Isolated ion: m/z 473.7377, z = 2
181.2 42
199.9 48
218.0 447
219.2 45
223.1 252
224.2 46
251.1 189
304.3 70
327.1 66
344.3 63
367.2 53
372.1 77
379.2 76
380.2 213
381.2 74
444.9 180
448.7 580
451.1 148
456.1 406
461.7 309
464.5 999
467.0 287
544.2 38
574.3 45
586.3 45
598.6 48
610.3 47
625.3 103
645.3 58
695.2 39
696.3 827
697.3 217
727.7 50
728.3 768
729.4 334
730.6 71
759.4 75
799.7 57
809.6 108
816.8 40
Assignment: HIAEEADR(+6.02) (confidence 99%)
Chemical formula: C32[13C]6H61N13O15
Error: -0.3 ppm
Residues the ladder does not order: A6-D7
Fragment ions:
181.2 42 y1+
199.9 48 none
218.0 447 none
219.2 45 none
223.1 252 a2+
224.2 46 none
251.1 189 b2+
304.3 70 none
327.1 66 none
344.3 63 none
367.2 53 y3+
372.1 77 none
379.2 76 none
380.2 213 none
381.2 74 none
444.9 180 none
448.7 580 none
451.1 148 b4+
456.1 406 none
461.7 309 none
464.5 999 precursor-H2O++
467.0 287 none
544.2 38 none
574.3 45 none
586.3 45 none
598.6 48 none
610.3 47 none
625.3 103 y5+
645.3 58 none
695.2 39 none
696.3 827 y6+
697.3 217 y6+ isotope
727.7 50 none
728.3 768 none
729.4 334 none
730.6 71 none
759.4 75 none
799.7 57 none
809.6 108 y7+
816.8 40 none

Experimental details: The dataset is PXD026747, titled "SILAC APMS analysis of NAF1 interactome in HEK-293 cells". Sample species: Homo sapiens. Sample details: strain: Flp-In T-REx 293; material: cells; time: 3 h induction. Proteins were subjected to digestion with trypsin. For these measurements the instrument was LTQ Orbitrap Elite. Fragment tolerance: 0.5 m/z.